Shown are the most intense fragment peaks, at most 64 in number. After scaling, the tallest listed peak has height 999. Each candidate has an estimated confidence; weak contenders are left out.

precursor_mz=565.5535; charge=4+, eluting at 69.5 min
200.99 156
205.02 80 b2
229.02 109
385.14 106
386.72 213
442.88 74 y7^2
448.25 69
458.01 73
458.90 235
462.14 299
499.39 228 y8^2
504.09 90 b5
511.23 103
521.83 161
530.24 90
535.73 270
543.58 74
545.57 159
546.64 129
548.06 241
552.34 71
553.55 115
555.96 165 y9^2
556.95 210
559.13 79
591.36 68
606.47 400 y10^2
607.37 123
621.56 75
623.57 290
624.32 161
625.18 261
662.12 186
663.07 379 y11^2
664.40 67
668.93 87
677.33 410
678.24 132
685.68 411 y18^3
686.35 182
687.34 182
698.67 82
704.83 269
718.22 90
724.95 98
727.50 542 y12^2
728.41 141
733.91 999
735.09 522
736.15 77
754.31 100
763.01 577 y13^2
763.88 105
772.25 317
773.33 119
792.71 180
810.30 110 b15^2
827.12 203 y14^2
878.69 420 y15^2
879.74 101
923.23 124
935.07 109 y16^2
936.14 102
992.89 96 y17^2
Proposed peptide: FGADICQAELTIIDKPHFIK 99%
Mods: none
Chemical formula: C104H163N25O29S
Monoisotopic mass: 2258.1769 Da
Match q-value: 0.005
Precursor neutral mass: 2258.185 Da

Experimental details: The proteins underwent trypsin digestion. The fragments were produced by CID. Fragments were measured at unit resolution, so match them within 0.5 m/z.